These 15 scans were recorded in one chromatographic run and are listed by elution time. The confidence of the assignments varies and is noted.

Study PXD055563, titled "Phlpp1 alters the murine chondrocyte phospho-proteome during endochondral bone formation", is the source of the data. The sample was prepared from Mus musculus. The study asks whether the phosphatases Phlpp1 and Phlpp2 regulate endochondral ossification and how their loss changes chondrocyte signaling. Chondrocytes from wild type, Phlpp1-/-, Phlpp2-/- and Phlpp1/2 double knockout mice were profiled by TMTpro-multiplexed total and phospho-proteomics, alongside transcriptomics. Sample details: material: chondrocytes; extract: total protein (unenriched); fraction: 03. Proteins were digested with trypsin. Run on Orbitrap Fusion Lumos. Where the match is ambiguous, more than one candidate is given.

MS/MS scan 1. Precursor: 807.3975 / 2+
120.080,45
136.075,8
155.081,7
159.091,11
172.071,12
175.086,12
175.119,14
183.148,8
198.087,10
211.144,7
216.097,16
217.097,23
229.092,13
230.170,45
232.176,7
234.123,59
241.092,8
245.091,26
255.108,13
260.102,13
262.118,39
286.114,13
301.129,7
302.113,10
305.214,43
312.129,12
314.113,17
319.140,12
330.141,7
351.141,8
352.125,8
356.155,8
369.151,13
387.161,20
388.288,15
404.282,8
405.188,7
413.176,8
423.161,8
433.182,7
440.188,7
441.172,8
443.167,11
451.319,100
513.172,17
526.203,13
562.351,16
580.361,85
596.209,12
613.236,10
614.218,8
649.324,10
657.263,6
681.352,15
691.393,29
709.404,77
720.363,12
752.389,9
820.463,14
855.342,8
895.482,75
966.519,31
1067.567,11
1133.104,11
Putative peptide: NFGGGNTAWEEK[+304.2071] (prob. 0.99)
Chemical formula: C65[13C]7H105N17[15N]2O23
Calculated monoisotopic mass: 1612.7806 Da
Explained intensity: 62%
Ions assigned: {"imm. F": 120.08, "imm. W": 159.09, "internal GN": 172.07, "internal NT-18": 198.09, "internal NT": 216.10, "internal GGN": 229.09, "a2": 234.12, "b2-17": 245.09, "b2": 262.12, "internal GGGN": 286.11, "b3-18": 301.13, "b3-17": 302.11, "tag ion": 305.21, "b3": 319.14, "internal GGNT": 330.14, "a5": 405.19, "b5": 433.18, "y1": 451.32, "y2-18": 562.35, "y2": 580.36, "y3-18": 691.39, "y3": 709.40, "y4": 895.48, "y5": 966.52, "y6": 1067.57}

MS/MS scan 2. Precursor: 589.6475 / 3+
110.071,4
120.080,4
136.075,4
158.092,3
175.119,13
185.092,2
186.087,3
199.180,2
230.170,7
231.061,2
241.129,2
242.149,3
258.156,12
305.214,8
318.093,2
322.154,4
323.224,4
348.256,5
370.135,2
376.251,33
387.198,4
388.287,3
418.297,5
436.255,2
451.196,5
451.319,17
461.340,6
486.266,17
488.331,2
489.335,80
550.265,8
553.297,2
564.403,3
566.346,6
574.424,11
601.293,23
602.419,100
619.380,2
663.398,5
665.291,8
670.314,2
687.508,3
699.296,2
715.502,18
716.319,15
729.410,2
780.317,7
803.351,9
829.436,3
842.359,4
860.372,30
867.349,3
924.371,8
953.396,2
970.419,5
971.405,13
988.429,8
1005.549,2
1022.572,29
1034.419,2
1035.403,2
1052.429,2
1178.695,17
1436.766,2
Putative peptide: [+304.2071]-ALLIQGSN[+0.9840]DVEM[+15.9949]R (prob. 0.99)
Chemical formula: C68[13C]7H128N18[15N]2O26S
Calculated monoisotopic mass: 1765.9205 Da
Explained intensity: 74%
Ions assigned: {"y1-17": 158.09, "y1": 175.12, "internal QG": 186.09, "internal N[+0.9840]D": 231.06, "internal IQ": 242.15, "y2-64": 258.16, "tag ion": 305.21, "internal SN[+0.9840]D": 318.09, "y2": 322.15, "a1": 348.26, "b1": 376.25, "y3-64": 387.20, "y3": 451.20, "a2": 461.34, "y4-64": 486.27, "b2": 489.34, "y4": 550.27, "a3": 574.42, "y5-64": 601.29, "b3": 602.42, "y5": 665.29, "a4": 687.51, "b4": 715.50, "y6-64": 716.32, "y6": 780.32, "y7-64": 803.35, "y8-64": 860.37, "y7": 867.35, "y8": 924.37, "y9-64": 988.43, "y9-18": 1034.42, "y9-17": 1035.40, "y9": 1052.43}

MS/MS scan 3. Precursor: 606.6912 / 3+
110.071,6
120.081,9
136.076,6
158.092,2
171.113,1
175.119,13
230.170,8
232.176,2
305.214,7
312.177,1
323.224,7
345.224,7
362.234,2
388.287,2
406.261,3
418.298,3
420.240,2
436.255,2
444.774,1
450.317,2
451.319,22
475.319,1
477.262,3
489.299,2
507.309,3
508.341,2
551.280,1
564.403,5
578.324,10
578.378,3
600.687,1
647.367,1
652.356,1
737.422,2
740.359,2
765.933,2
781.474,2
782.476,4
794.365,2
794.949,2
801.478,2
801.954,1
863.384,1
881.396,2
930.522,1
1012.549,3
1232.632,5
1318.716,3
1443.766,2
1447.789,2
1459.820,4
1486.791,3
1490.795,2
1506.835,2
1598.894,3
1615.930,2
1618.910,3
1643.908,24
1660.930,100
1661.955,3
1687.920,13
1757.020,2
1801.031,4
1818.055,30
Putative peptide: [+304.2071]-K[+304.2071]EELTLEGIR with a sodium ion in place of a proton (+21.982 Da) (unlocalised) (prob. 0.40)
Ions assigned: {"y1-17": 158.09, "y1": 175.12, "tag ion": 305.21, "y3": 345.22, "b2-17^2": 436.26, "b2^2": 444.77, "precursor-18^3": 600.69, "b7^2": 737.42, "b8^2": 765.93, "y7": 801.48, "y8": 930.52, "precursor": 1818.06}

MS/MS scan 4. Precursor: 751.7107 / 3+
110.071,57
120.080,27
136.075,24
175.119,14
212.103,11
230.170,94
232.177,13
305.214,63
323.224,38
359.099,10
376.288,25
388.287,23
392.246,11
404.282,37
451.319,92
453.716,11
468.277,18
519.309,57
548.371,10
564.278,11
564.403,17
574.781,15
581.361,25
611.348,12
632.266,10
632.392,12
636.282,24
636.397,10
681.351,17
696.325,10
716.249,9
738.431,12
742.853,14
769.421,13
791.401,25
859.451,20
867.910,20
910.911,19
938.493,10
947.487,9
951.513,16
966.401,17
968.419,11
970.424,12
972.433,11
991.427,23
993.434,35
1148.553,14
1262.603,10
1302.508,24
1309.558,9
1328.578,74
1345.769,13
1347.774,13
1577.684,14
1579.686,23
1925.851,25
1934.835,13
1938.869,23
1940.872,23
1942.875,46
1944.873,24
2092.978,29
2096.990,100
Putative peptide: [+304.2071]-VDIQTEDLEDGTC[+57.0215]K[+304.2071] + a sodium ion in place of a proton (+21.982 Da) (site open) (prob. 0.90)
Ions assigned: {"tag ion": 305.21, "a1": 376.29, "b1": 404.28, "y1": 451.32, "y5^2": 453.72, "b2": 519.31, "y7^2": 574.78, "y2": 611.35, "b3": 632.39, "y4": 769.42, "y12^2": 867.91, "y7": 1148.55}

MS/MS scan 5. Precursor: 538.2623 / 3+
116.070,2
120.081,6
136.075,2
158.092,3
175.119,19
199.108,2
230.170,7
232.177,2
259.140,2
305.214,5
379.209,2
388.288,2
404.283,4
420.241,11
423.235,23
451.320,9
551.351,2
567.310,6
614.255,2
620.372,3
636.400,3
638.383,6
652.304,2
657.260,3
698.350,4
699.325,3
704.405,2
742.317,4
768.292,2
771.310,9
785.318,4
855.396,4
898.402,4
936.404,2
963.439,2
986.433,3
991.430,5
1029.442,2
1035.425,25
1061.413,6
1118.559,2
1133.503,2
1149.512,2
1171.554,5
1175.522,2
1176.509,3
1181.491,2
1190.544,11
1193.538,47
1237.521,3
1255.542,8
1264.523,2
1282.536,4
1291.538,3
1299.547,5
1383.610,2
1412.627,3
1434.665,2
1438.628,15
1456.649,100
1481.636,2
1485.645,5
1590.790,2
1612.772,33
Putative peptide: [+304.2071]-DFMIQGGDFTR plus a sodium ion in place of a proton (+21.982 Da), site not determined (prob. 0.90)
Ions assigned: {"imm. F": 120.08, "y1-17": 158.09, "y1": 175.12, "y2-17": 259.14, "tag ion": 305.21, "b1": 420.24, "y3": 423.24, "b2": 567.31, "y6-17": 657.26, "b3": 698.35, "y7-17": 785.32, "y8-17": 898.40, "y9-17": 1029.44, "y10-18": 1175.52, "y10-17": 1176.51, "b8": 1190.54, "y10": 1193.54, "precursor": 1612.77}

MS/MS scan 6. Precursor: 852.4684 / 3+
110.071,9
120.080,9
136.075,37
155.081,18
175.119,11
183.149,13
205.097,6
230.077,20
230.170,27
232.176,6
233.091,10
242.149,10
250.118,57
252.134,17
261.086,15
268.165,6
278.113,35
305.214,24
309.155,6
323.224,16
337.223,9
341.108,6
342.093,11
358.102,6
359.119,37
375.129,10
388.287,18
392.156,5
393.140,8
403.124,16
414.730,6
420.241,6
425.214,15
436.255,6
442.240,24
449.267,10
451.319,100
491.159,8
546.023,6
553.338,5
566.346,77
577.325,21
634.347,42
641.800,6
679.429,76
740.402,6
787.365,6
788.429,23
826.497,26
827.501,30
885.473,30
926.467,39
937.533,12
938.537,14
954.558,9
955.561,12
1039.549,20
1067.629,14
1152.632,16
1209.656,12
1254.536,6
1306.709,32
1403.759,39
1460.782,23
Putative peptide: [+304.2071]-GSQGPPGPIGPPGLIGEQGIP[+15.9949]GPR (prob. 0.70)
Ions assigned: {"y1": 175.12, "internal GPP": 252.13, "internal GPI": 268.17, "tag ion": 305.21, "internal GPPG": 309.16, "y4-17": 425.21, "y4": 442.24, "b2": 449.27, "b3": 577.33, "b4": 634.35, "y7": 740.40, "b7": 885.47, "y9": 926.47, "y10": 1039.55, "b10": 1152.63, "y12": 1209.66, "y13": 1306.71, "b13": 1403.76, "y15": 1460.78}

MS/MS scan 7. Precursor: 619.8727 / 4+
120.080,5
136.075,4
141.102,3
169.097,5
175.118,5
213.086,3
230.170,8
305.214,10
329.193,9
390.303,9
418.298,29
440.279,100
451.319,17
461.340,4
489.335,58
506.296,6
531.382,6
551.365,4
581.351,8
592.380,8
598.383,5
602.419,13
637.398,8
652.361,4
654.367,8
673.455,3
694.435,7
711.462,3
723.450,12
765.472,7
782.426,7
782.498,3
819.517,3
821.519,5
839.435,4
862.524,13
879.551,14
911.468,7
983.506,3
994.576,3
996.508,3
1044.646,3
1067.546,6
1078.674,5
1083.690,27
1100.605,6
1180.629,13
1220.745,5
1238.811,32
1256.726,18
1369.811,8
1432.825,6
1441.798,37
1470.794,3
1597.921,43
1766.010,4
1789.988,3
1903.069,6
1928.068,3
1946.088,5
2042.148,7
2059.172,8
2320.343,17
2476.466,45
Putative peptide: [+304.2071]-ILAATNRPDIIDPAILRPGR (prob. 0.99)
Chemical formula: C104[13C]7H191N31[15N]2O30
Calculated monoisotopic mass: 2475.4610 Da
Explained intensity: 56%
Ions assigned: {"internal PA-28": 141.10, "internal PA": 169.10, "y1": 175.12, "internal PD": 213.09, "tag ion": 305.21, "y3": 329.19, "a1": 390.30, "b1": 418.30, "y8^2": 440.28, "b2": 531.38, "internal PAILR": 551.37, "y5-17": 581.35, "y5": 598.38, "b3": 602.42, "b4": 673.46, "y6-17": 694.44, "y6": 711.46, "y7-17": 765.47, "y7": 782.50, "y8-17": 862.52, "y8": 879.55, "y9": 994.58, "b7": 1044.65, "y11": 1220.75, "b9": 1256.73, "b10": 1369.81, "y13": 1432.83, "b12": 1597.92, "b14": 1766.01, "y18-18": 1928.07, "y18": 1946.09, "y19-17": 2042.15, "y19": 2059.17, "precursor": 2476.47}

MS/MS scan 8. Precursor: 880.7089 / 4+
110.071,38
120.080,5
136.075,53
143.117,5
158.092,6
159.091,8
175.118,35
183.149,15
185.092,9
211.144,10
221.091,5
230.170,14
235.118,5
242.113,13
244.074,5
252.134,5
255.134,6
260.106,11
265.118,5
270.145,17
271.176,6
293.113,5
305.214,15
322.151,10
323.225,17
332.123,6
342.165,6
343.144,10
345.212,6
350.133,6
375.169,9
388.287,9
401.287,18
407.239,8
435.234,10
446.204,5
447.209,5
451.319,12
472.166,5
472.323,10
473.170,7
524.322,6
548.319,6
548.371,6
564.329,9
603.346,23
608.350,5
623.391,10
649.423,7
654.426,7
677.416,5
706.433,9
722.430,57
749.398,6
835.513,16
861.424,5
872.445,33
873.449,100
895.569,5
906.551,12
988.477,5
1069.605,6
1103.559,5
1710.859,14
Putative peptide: [+304.2071]-TTGIVM[+15.9949]DSGDGVTHTVPIYEGYALPH[+15.9949]AILR (prob. 0.25); alternatively [+304.2071]-TTGIVM[+15.9949]DSGDGVTHTVPIYEGYALP[+15.9949]HAILR (prob. 0.05)
The site of the modification is ambiguous.
Ions assigned (top candidate): {"imm. H": 110.07, "imm. Y": 136.08, "y1-17": 158.09, "y1": 175.12, "y2-17": 271.18, "tag ion": 305.21, "internal PH[+15.9949]A": 322.15, "internal YEG-18": 332.12, "internal YEG": 350.13, "y3": 401.29, "internal HTVP": 435.23, "y4": 472.32, "internal PH[+15.9949]AIL": 548.32, "b3": 564.33, "y5-17": 608.35, "a4": 649.42, "b4": 677.42, "y6": 722.43, "y7": 835.51, "y8": 906.55, "y9": 1069.61}

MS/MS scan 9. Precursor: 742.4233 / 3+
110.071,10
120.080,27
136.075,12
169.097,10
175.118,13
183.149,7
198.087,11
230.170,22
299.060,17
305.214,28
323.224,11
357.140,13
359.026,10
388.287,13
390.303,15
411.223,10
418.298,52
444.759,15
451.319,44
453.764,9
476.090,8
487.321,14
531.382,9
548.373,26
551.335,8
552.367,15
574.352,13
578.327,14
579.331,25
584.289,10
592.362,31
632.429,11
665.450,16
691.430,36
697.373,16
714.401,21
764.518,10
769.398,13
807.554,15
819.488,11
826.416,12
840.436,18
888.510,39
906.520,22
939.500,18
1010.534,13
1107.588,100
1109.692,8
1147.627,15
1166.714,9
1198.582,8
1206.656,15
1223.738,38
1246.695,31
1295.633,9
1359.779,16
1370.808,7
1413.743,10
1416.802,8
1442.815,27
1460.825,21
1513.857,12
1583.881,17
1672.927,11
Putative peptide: [+304.2071]-ISSVQSIVPALEIANAH[+15.9949]R (prob. 0.70)
Ions assigned: {"imm. H": 110.07, "y1": 175.12, "tag ion": 305.21, "a1": 390.30, "internal PALE": 411.22, "b1": 418.30, "b2-18": 487.32, "b3-18": 574.35, "y5": 584.29, "b3": 592.36, "b4": 691.43, "y6": 697.37, "b5": 819.49, "y7": 826.42, "b6-18": 888.51, "b6": 906.52, "y8": 939.50, "y9": 1010.53, "y10": 1107.59, "y11": 1206.66}

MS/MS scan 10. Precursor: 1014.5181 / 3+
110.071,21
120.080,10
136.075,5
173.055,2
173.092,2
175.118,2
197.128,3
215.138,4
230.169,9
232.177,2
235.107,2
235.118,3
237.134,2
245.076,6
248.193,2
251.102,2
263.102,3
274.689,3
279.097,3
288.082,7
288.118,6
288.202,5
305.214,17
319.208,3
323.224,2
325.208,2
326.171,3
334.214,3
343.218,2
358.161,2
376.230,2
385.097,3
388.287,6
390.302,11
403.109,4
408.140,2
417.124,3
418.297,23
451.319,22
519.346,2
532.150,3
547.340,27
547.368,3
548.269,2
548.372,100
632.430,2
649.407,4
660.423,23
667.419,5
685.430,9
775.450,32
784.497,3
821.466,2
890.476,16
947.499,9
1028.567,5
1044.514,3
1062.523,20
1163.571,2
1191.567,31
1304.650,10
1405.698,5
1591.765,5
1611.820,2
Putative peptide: [+304.2071]-IEIDNGDELTADFLYDEVHPK[+304.2071] (prob. 0.85)
Chemical formula: C124[13C]14H211N27[15N]4O45
Calculated monoisotopic mass: 3040.5526 Da
Explained intensity: 74%
Ions assigned: {"imm. H": 110.07, "imm. F": 120.08, "imm. Y": 136.08, "internal GD": 173.06, "internal TA": 173.09, "internal LT-18": 197.13, "internal LT": 215.14, "internal DF-28": 235.11, "internal HP": 235.12, "internal VH": 237.13, "internal DE": 245.08, "internal YD-28": 251.10, "internal DF": 263.10, "y2^2": 274.69, "internal YD": 279.10, "internal TAD": 288.12, "tag ion": 305.21, "y3^2": 343.22, "internal EID": 358.16, "a1": 390.30, "internal YDE": 408.14, "b1": 418.30, "y1": 451.32, "a2": 519.35, "b2": 547.34, "y2": 548.37, "a3": 632.43, "b3": 660.42, "y3-18": 667.42, "y3": 685.43, "b4": 775.45, "y4": 784.50, "y6": 1028.57, "b7-17": 1044.51, "y18^2": 1191.57}

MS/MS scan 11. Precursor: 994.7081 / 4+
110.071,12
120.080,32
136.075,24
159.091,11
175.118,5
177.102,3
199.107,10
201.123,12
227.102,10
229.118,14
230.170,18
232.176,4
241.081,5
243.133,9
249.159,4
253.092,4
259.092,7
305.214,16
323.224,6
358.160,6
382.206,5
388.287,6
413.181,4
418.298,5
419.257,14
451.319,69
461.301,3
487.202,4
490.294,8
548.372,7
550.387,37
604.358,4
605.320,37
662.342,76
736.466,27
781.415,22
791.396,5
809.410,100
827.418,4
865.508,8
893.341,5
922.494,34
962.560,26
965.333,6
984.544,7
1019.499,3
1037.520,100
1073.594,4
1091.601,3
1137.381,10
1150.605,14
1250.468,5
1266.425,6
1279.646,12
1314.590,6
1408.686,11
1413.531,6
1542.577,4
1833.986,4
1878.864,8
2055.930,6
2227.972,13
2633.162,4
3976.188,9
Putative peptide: [+304.2071]-NADGFIDLEEYIGDM[+15.9949]YSHDGNADEPEWVK[+304.2071] and a sodium ion in place of a proton (+21.982 Da), position not fixed by the fragments (prob. 0.65); alternatively [+304.2071]-NADGFIDLEEYIGDMYSH[+15.9949]DGNADEPEWVK[+304.2071] with a sodium ion in place of a proton (+21.982 Da) (unlocalised) (prob. 0.25)
The site of the modification is ambiguous.
Ions assigned (top candidate): {"imm. H": 110.07, "imm. F": 120.08, "imm. Y": 136.08, "imm. W": 159.09, "internal EP-28": 199.11, "internal ID-28": 201.12, "internal EP": 227.10, "internal ID": 229.12, "internal EE-18": 241.08, "internal LE": 243.13, "internal HD": 253.09, "internal EE": 259.09, "tag ion": 305.21, "internal DLE": 358.16, "internal PEW": 413.18, "b1": 419.26, "y1": 451.32, "internal DLEE": 487.20, "b2": 490.29, "y2": 550.39, "b3": 605.32, "b4": 662.34, "y3": 736.47, "a5": 781.42, "b5-18": 791.40, "b5": 809.41, "y4": 865.51, "b6": 922.49, "y5": 962.56, "b7": 1037.52, "y6-18": 1073.59, "y6": 1091.60, "b8": 1150.61, "b9": 1279.65, "b10": 1408.69, "y15-64": 2055.93, "y17-64": 2227.97, "y20-64": 2633.16}

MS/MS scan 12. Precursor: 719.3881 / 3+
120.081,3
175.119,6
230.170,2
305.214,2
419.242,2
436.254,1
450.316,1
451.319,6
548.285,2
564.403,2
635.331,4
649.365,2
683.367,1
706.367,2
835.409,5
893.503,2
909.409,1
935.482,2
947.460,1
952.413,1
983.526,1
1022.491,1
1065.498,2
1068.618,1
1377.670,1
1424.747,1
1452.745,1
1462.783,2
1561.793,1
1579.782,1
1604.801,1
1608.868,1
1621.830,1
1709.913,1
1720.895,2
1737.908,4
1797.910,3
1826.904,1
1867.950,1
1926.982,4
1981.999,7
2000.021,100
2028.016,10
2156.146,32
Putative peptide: unassigned

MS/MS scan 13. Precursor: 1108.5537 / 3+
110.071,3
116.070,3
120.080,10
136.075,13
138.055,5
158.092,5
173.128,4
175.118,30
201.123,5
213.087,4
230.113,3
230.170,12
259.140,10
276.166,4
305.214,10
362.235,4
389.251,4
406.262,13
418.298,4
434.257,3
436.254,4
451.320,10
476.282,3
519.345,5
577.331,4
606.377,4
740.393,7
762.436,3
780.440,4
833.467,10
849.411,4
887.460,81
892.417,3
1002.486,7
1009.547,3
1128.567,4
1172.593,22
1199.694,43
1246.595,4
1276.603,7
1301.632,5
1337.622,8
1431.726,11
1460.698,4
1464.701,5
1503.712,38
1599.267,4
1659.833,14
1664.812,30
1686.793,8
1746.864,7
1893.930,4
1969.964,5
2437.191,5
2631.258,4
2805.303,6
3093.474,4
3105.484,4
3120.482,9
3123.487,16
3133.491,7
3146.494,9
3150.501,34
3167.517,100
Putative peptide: [+304.2071]-TLSSSTQASIEIDSLYEGIDFYTSITR and a sodium ion in place of a proton (+21.982 Da), position not fixed by the fragments (prob. 0.90)
Ions assigned: {"imm. F": 120.08, "imm. Y": 136.08, "y1-17": 158.09, "internal LS-28": 173.13, "y1": 175.12, "internal LS": 201.12, "internal TQ": 230.11, "y2-17": 259.14, "y2": 276.17, "tag ion": 305.21, "y3": 389.25, "b1": 406.26, "y4": 476.28, "b2": 519.35, "y5": 577.33, "b3": 606.38, "y6": 740.39, "b5-18": 762.44, "b5": 780.44, "y7": 887.46, "y8": 1002.49, "b7": 1009.55, "y10": 1172.59, "y11": 1301.63, "b11": 1431.73, "y12": 1464.70, "b13": 1659.83, "y14": 1664.81, "b14": 1746.86, "b20": 2437.19, "y23": 2631.26, "y25": 2805.30}

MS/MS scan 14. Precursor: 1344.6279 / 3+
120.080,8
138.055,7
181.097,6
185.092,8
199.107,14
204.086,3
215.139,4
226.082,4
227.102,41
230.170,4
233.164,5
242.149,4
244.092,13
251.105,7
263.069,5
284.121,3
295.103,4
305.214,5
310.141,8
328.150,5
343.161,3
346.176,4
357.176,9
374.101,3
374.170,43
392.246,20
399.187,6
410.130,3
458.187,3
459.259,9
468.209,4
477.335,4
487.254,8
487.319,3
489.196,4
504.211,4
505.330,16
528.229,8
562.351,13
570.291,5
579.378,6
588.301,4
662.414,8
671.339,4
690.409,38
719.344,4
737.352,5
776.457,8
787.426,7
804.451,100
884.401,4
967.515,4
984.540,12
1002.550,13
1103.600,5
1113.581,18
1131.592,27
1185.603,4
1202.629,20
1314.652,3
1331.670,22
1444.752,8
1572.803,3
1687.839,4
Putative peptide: [+304.2071]-SLGQNPTEAELQDM[+15.9949]INEVDADGNGTIDFPEFLTM (prob. 0.90)
Chemical formula: C166[13C]7H268N40[15N]2O64S2
Calculated monoisotopic mass: 4030.8624 Da
Explained intensity: 88%
Ions assigned: {"imm. F": 120.08, "internal PT-18": 181.10, "internal PT": 199.11, "internal TI": 215.14, "internal PE": 227.10, "internal LQ": 242.15, "internal QD": 244.09, "y2": 251.11, "internal DM[+15.9949]": 263.07, "tag ion": 305.21, "internal PTE-18": 310.14, "internal PTE": 328.15, "internal NEV": 343.16, "y3-18": 346.18, "internal LQD": 357.18, "internal FPE": 374.17, "b1": 392.25, "internal PTEA": 399.19, "internal NEVD": 458.19, "a2": 477.34, "internal PEFL": 487.25, "b2-18": 487.32, "internal DFPE": 489.20, "internal LQDM[+15.9949]": 504.21, "b2": 505.33, "internal PTEAE": 528.23, "b3": 562.35, "internal PEFLT": 588.30, "a4": 662.41, "b4": 690.41, "y6-18": 719.34, "y6": 737.35, "a5": 776.46, "b5-17": 787.43, "b5": 804.45, "b7-18": 984.54, "b7": 1002.55, "a8": 1103.60, "b8-18": 1113.58, "b8": 1131.59, "b9-17": 1185.60, "b9": 1202.63, "b10-17": 1314.65, "b10": 1331.67, "b11": 1444.75, "b12": 1572.80, "b13": 1687.84}

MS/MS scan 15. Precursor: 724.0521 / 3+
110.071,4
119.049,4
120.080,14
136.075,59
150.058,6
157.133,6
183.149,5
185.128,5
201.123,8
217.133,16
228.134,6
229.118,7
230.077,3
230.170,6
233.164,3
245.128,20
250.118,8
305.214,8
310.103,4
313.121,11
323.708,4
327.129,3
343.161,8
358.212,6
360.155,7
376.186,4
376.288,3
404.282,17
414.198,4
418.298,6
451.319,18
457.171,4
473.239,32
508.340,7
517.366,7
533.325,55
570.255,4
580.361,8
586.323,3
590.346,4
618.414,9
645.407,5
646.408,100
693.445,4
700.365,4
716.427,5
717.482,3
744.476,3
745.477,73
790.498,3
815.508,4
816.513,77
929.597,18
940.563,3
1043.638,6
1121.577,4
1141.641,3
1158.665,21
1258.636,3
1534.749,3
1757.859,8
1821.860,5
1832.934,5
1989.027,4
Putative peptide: [+304.2071]-VEIVAINDPFIDLNYM (prob. 0.99)
Chemical formula: C94[13C]7H157N19[15N]2O29S
Calculated monoisotopic mass: 2169.1352 Da
Explained intensity: 81%
Ions assigned: {"imm. F": 120.08, "imm. Y": 136.08, "y1": 150.06, "internal AI-28": 157.13, "internal AI": 185.13, "internal ID-28": 201.12, "internal PF-28": 217.13, "internal IN": 228.13, "internal ID": 229.12, "internal ND": 230.08, "internal PF": 245.13, "tag ion": 305.21, "y2": 313.12, "internal NDP": 327.13, "internal IND": 343.16, "internal PFI": 358.21, "internal DPF": 360.16, "internal FID": 376.19, "a1": 376.29, "b1": 404.28, "internal AIND": 414.20, "internal DPFI": 473.24, "b2": 533.33, "internal PFIDL": 586.32, "a3": 618.41, "b3": 646.41, "internal PFIDLN": 700.37, "a4": 717.48, "b4": 745.48, "b5": 816.51, "b6": 929.60, "b7": 1043.64, "b8-17": 1141.64, "b8": 1158.67}